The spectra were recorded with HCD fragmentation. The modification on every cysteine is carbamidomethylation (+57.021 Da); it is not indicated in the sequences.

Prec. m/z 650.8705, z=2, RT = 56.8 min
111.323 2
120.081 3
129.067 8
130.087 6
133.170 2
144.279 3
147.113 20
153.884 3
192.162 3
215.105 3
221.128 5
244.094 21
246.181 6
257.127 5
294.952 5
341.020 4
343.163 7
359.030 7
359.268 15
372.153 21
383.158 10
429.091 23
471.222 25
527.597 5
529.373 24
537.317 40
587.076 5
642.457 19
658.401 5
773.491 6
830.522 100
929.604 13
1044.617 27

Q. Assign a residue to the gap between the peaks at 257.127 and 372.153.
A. The gap comes to 115.026. The residue that fits is aspartate (D), residue mass 115.027.

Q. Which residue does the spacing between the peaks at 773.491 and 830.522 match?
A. Gap of 57.031 observed, consistent with residue mass 57.021 for glycine (G).

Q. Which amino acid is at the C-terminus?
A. Lysine (K)

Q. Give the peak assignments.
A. 830.522 [y8], 1044.617 [y10], 471.222 [b5], 529.373 [y5], 372.153 [b4], 244.094 [int QD], 147.113 [y1], 642.457 [y6], 359.268 [y3], 129.067 [b2], 343.163 [int QDV], 246.181 [y2], 130.087 [y1-NH3], 773.491 [y7], 257.127 [b3], 215.105 [int DV]

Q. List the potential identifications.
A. GAQDVGMLGILVK
How sure: 99%

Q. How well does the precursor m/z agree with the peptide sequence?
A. The calculated m/z is 650.8683, so the error is +3.4 ppm.

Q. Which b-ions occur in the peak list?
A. b2, b3, b4 and b5.